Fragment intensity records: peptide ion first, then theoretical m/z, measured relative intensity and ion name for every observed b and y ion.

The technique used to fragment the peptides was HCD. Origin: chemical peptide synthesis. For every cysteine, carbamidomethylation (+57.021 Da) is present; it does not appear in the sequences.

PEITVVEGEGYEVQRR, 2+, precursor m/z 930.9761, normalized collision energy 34
<pre>
175.119/47 <y1>
227.103/100 <b2>
340.187/53 <b3>
441.234/27 <b4>
540.303/20 <b5>
547.273/20 <y9++>
558.347/13 <y4>
639.371/7 <b6>
817.928/47 <y14++>
907.474/20 <y7>
1093.538/20 <y9>
1222.581/13 <y10>
1321.650/13 <y11>
</pre>

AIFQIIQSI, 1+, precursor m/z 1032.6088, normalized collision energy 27
<pre>
132.102/2 <y1>
185.128/8 <b2>
332.197/10 <b3>
347.193/7 <y3>
460.255/78 <b4>
573.340/100 <b5>
686.424/28 <b6>
814.482/10 <b7>
848.488/2 <y7>
901.514/8 <b8>
</pre>

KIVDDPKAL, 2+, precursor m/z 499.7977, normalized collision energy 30
<pre>
132.102/7 <y1>
203.139/18 <y2>
242.186/10 <b2>
331.234/6 <y3>
341.255/7 <b3>
398.732/7 <b7++>
428.287/100 <y4>
434.250/20 <b8++>
456.282/9 <b4>
543.314/9 <y5>
571.309/74 <b5>
658.341/6 <y6>
668.361/4 <b6>
757.409/25 <y7>
796.456/10 <b7>
867.493/1 <b8>
870.493/11 <y8>
</pre>

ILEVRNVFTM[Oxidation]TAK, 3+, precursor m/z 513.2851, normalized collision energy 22
<pre>
227.175/15 <b2>
356.218/2 <b3>
412.753/3 <b7++>
542.284/2 <y9++>
567.281/3 <y5>
591.819/10 <y10++>
656.340/100 <y11++>
712.882/40 <y12++>
714.349/6 <y6>
824.499/1 <b7>
</pre>

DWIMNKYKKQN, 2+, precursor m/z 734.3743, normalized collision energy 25
<pre>
133.061/7 <y1>
261.119/19 <y2>
302.114/63 <b2>
389.214/19 <y3>
415.198/38 <b3>
461.759/4 <y7++>
517.309/11 <y4>
527.279/19 <y8++>
546.238/6 <b4>
583.821/41 <y9++>
604.318/10 <b9++>
668.348/100 <b10++>
676.861/54 <y10++>
680.373/18 <y5>
788.376/4 <b6>
808.468/6 <y6>
922.510/24 <y7>
951.439/9 <b7>
1053.551/32 <y8>
1079.534/12 <b8>
1166.635/8 <y9>
1207.629/14 <b9>
</pre>

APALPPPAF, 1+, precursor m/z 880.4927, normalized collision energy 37
<pre>
166.086/1 <y1>
169.097/34 <b2>
237.123/4 <y2>
240.134/14 <b3>
334.176/27 <y3>
353.218/2 <b4>
431.229/100 <y4>
450.271/1 <b5>
528.282/30 <y5>
</pre>

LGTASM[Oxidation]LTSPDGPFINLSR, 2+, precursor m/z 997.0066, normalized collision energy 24
<pre>
175.119/8 <y1>
262.151/15 <y2>
375.235/10 <y3>
489.278/32 <y4>
577.265/10 <b6>
602.362/8 <y5>
690.349/15 <b7>
791.397/12 <b8>
825.911/5 <y15++>
846.483/10 <y7>
861.430/12 <y16++>
878.429/20 <b9>
903.505/32 <y8>
1018.532/5 <y9>
1090.509/10 <b11>
1115.584/100 <y10>
1202.616/52 <y11>
1303.664/43 <y12>
1416.748/15 <y13>
1504.735/5 <b15>
1563.784/5 <y14>
1650.816/5 <y15>
</pre>

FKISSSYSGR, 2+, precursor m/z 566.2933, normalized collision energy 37
<pre>
175.119/17 <y1>
232.140/2 <y2>
276.171/24 <b2>
319.172/3 <y3>
389.255/15 <b3>
476.287/1 <b4>
482.236/4 <y4>
492.759/6 <y9++>
569.268/7 <y5>
656.300/17 <y6>
743.332/90 <y7>
856.416/100 <y8>
984.511/3 <y9>
</pre>

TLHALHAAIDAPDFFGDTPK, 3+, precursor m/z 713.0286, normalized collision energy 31
<pre>
147.113/6 <y1>
215.139/12 <b2>
244.166/34 <y2>
337.193/55 <b6++>
345.213/23 <y3>
352.198/21 <b3>
372.711/77 <b7++>
408.230/100 <b8++>
423.235/16 <b4>
460.240/5 <y4>
464.772/9 <b9++>
512.243/56 <y9++>
517.262/30 <y5>
522.285/98 <b10++>
536.319/16 <b5>
547.761/8 <y10++>
557.804/19 <b11++>
663.844/5 <b13++>
664.330/35 <y6>
673.378/20 <b6>
737.378/1 <b14++>
744.415/20 <b7>
801.383/2 <y15++>
811.398/42 <y7>
815.452/31 <b8>
893.444/3 <y17++>
926.425/39 <y8>
928.536/9 <b9>
961.973/9 <y18++>
1023.478/99 <y9>
1043.563/22 <b10>
1094.515/23 <y10>
1114.600/20 <b11>
1209.542/32 <y11>
1322.626/6 <y12>
1393.663/5 <y13>
1464.701/1 <y14>
</pre>